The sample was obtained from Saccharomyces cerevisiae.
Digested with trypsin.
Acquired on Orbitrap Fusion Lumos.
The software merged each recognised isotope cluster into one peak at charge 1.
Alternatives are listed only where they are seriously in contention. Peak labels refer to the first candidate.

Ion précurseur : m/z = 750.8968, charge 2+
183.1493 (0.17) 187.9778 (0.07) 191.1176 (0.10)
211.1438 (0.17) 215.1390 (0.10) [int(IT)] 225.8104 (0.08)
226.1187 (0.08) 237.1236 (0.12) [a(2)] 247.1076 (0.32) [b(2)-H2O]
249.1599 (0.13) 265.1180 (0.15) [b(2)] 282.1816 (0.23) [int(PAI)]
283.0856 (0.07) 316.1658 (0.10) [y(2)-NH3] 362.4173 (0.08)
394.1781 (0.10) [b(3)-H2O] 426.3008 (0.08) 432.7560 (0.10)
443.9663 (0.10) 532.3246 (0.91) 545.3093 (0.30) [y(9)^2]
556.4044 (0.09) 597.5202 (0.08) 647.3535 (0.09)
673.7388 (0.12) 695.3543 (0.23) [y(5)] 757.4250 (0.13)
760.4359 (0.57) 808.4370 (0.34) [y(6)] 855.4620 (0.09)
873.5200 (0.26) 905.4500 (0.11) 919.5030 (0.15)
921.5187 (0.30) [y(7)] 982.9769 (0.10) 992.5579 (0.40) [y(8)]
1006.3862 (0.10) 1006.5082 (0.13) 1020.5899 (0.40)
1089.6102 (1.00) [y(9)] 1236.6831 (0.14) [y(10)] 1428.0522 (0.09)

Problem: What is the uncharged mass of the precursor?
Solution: 1499.779 Da, calculated as (m/z − 1.00728) × 2.

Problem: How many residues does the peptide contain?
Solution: The peptide is 12 residues long.

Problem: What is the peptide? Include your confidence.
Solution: YTFPAIITNFWK (prob. 99%)

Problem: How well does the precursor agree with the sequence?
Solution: The m/z calculates to 750.8979, so the error is -1.5 ppm.